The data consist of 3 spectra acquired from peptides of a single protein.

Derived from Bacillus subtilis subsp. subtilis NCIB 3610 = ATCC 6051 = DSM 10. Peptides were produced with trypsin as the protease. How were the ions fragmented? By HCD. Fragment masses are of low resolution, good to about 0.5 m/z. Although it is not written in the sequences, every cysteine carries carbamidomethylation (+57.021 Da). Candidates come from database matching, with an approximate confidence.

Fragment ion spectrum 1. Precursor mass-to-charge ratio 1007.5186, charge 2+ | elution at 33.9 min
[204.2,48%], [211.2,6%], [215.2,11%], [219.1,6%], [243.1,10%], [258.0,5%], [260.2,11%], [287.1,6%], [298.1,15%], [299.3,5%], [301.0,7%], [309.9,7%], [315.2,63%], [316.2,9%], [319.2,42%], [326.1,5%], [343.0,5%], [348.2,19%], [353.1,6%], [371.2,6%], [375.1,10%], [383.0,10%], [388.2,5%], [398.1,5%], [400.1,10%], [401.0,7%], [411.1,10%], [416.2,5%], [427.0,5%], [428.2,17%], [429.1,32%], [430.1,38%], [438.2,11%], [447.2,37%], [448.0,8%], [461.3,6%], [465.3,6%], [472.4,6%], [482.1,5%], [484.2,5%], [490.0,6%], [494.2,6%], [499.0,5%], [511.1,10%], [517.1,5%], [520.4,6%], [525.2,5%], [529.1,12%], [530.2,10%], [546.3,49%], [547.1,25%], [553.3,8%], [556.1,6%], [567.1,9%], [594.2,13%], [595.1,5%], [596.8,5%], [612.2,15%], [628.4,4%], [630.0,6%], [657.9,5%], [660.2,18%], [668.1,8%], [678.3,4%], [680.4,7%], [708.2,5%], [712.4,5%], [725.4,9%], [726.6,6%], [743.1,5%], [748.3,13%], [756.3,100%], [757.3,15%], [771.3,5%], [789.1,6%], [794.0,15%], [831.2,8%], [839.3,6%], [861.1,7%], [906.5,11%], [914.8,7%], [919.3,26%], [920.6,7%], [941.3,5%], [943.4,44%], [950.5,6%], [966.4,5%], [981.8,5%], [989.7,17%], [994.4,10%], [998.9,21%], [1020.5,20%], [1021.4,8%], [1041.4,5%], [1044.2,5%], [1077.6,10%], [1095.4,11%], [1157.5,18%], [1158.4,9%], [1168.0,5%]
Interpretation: GQEITTINHTYPIVQDGK (0.99)
Assigned peaks: 204.2 [y2], 319.2 [y3], 447.2 [y4], 546.3 [y5], 756.3 [y7], 919.3 [y8], 1020.5 [y9], 1157.5 [y10], 794.0 [y14^2+], 315.2 [b3], 428.2 [b4], 529.1 [b5], 994.4 [b9], 1095.4 [b10], 429.1 [y4-18], 430.1 [y4-17], 298.1 [b3-17], 411.1 [b4-17], 511.1 [b5-18], 612.2 [b6-18], 725.4 [b7-18], 839.3 [b8-18], 287.1 [a3], 400.1 [a4], 757.3 [y7 isotope], 1021.4 [y9 isotope], 1158.4 [y10 isotope]

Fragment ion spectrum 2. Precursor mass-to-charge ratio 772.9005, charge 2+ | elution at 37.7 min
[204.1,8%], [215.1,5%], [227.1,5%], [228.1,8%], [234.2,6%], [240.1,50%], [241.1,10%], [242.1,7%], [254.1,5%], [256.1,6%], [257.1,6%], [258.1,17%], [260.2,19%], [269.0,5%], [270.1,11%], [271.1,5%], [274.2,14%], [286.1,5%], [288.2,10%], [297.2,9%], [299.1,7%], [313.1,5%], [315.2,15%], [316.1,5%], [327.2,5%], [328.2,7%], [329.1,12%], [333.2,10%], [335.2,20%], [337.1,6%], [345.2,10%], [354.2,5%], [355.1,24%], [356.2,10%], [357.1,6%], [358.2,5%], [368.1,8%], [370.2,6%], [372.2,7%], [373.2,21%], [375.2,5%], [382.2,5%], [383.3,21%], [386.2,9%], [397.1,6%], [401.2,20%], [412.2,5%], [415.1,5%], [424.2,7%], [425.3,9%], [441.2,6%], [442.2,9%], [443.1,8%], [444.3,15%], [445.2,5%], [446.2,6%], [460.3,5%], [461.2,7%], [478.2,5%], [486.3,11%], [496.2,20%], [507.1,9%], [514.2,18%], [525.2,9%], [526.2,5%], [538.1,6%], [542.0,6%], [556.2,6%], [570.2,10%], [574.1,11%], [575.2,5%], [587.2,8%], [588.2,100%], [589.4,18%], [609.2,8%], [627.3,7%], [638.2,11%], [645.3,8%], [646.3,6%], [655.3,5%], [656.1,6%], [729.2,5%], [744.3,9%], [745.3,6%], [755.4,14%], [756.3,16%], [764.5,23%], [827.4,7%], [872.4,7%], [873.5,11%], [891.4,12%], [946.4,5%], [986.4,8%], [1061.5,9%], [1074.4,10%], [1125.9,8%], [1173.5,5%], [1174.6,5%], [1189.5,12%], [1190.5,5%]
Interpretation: QQDSTLVQALQEGK (0.99)
Assigned peaks: 204.1 [y2], 333.2 [y3], 461.2 [y4], 574.1 [y5], 1173.5 [y11], 372.2 [b3], 315.2 [y3-18], 444.3 [y4-17], 627.3 [y6-18], 756.3 [y7-17], 240.1 [b2-17], 354.2 [b3-18], 355.1 [b3-17], 441.2 [b4-18], 442.2 [b4-17], 655.3 [b6-18], 645.3 [y6 or a6], 755.4 [b7-17 or y7-18], 445.2 [y4-17 isotope], 575.2 [y5 isotope]

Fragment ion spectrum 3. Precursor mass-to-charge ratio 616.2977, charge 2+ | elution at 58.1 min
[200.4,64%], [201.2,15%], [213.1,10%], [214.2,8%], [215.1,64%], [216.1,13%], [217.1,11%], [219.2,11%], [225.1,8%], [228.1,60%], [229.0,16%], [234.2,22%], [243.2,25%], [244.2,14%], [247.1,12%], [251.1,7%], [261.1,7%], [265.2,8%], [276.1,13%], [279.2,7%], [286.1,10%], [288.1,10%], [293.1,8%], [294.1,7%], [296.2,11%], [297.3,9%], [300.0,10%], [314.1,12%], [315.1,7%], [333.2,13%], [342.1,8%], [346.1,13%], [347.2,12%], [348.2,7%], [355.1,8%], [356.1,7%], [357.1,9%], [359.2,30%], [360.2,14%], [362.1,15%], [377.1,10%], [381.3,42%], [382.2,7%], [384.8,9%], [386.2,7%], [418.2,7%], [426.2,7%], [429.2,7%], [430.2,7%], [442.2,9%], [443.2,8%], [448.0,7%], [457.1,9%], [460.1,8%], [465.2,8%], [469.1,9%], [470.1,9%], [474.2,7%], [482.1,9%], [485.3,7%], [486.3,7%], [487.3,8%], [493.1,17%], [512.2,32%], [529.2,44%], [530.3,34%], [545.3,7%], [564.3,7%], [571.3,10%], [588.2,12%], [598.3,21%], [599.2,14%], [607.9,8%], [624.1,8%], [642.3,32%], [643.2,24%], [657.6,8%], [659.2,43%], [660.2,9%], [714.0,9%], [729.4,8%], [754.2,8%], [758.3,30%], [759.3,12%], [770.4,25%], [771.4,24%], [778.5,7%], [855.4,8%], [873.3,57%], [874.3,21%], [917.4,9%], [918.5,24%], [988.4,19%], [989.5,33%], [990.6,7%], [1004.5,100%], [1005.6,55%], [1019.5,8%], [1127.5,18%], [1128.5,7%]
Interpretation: NLMDVFMFSK (0.99)
Assigned peaks: 234.2 [y2], 381.3 [y3], 512.2 [y4], 659.2 [y5], 758.3 [y6], 873.3 [y7], 1004.5 [y8], 228.1 [b2], 359.2 [b3], 474.2 [b4], 642.3 [y5-17], 855.4 [y7-18], 342.1 [b3-17], 457.1 [b4-17], 545.3 [a5], 382.2 [y3 isotope], 660.2 [y5 isotope], 759.3 [y6 isotope], 874.3 [y7 isotope], 1005.6 [y8 isotope]

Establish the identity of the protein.
Transcriptional activator RocR (rocR, P38022).

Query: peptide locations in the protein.
NLMDVFMFSK (54-63), QQDSTLVQALQEGK (64-77), GQEITTINHTYPIVQDGK (91-108).

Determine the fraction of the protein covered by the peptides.
42 out of 461 residues (9%).